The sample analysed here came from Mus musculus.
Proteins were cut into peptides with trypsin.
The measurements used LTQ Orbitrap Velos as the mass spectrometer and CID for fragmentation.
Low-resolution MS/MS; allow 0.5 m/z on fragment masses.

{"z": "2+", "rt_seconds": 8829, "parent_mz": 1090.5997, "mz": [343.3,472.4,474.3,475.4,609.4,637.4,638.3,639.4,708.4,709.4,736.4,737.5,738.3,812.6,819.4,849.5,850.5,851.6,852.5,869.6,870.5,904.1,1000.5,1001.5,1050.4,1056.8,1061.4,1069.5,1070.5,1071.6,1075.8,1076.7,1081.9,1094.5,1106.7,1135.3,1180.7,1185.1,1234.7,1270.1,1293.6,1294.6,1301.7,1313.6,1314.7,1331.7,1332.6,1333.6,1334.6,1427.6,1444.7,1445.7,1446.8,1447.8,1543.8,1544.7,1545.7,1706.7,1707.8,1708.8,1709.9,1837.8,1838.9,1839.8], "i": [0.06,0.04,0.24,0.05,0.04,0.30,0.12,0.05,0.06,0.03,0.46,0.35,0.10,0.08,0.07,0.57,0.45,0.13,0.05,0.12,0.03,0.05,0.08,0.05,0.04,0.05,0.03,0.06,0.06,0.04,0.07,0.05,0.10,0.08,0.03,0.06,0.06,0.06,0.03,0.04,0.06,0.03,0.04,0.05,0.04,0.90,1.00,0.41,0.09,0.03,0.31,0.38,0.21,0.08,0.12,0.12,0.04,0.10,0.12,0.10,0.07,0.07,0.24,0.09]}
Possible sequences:
#1 (tmt)-IMYVLPFSMGPVGSPLSR [0.99]
Chemical formula: C98[13C]4H163N22[15N]O25S2; Monoisotopic mass: 2179.1736 Da; Mass error: +5.1 ppm; Cleavages seen: 10 of 17; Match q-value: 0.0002; Protein: Phosphoenolpyruvate carboxykinase [GTP], mitochondrial (Pck2, Q8BH04); Position in protein: 156-173; Taxon: Mus musculus; Observed mass: 2179.185 Da
Marked peaks: b1 at 343.3, y4 at 472.4, b2 at 474.3, b2 M+1 at 475.4, a3 at 609.4, b3 at 637.4, b3 M+1 at 638.3, a4 at 708.4, b4 at 736.4, y8 at 812.6, b5 at 849.5, y9 at 869.6, y9 M+1 at 870.5, y10 at 1000.5, y10 M+1 at 1001.5, y11-18 at 1069.5, y11-17 at 1070.5, y11-17 M+1 at 1071.6, b8 at 1180.7, y12 at 1234.7, b9-18 at 1293.6, b9-18 M+1 at 1294.6, y13-18 at 1313.6, y13 at 1331.7, y14-17 at 1427.6, y14 at 1444.7, y15 at 1543.8, y15 M+1 at 1544.7, y16 at 1706.7, y16 M+1 at 1707.8, y17 at 1837.8